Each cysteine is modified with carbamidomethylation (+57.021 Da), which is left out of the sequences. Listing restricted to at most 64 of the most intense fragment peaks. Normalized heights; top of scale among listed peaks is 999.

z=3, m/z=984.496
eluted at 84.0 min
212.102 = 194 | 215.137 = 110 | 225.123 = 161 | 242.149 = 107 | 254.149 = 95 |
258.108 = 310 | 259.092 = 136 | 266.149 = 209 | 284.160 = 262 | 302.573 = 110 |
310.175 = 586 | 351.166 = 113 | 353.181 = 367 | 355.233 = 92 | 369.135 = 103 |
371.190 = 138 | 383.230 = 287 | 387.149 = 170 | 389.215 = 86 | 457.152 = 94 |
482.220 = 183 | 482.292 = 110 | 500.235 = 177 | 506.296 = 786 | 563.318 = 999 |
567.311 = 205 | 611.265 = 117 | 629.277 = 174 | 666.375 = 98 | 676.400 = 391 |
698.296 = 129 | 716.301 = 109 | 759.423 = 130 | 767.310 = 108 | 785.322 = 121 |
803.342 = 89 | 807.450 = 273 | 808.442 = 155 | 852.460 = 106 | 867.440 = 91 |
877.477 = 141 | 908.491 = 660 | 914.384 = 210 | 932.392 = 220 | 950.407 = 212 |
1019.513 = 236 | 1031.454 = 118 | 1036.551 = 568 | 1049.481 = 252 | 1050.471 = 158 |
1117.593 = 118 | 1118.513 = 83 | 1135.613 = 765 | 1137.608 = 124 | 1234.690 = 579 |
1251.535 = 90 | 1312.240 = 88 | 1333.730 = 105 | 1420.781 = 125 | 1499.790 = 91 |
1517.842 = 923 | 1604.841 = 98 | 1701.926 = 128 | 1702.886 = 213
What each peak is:
310.175: y2 +YK
506.296: y4 +PV
563.318: y5 +G
676.400: y6 +L
807.450: y7 +M
908.491: y8 +T
1036.551: y9 +Q
1135.613: y10 +V
1234.690: y11 +V
1420.781: y13 +SV
1517.842: y14 +P
759.423: y14²⁺
1701.926: y16 +PS
371.190: b3 +ELQ
500.235: b4 +E
629.277: b5 +E
716.301: b6 +S
803.342: b7 +S
950.407: b8 +F
1049.481: b9 +V
1019.513: y9-NH3
1117.593: y10-H2O
225.123: b2-H2O
353.181: b3-H2O
482.220: b4-H2O
611.265: b5-H2O
698.296: b6-H2O
785.322: b7-H2O
932.392: b8-H2O
1031.454: b9-H2O
1118.513: b10-H2O
215.137: a2
212.102: internal NP
242.149: internal LQ
254.149: internal GPV
258.108: internal QE
259.092: internal EE
266.149: internal PSV-H2O
284.160: internal PSV
383.230: internal PSVV
387.149: internal QEE
567.311: internal PSPSVV
Proposed sequence: ELQEESSFVSNPSPSVVVQTMLGPVYK - 99%
Mods: none
Chemical formula: C131H207N31O44S
Monoisotopic mass: 2950.4634 Da
Intensity explained: 82%
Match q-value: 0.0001
Organism: Aspergillus brasiliensis
Observed mass: 2950.466 Da

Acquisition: Source species: Aspergillus brasiliensis CBS 101740. Sample details: strain: CBS 101740; material: conidia; treatment: untreated control; dose: 0 J/cm2. Proteins were digested with trypsin. The data come from Q Exactive HF.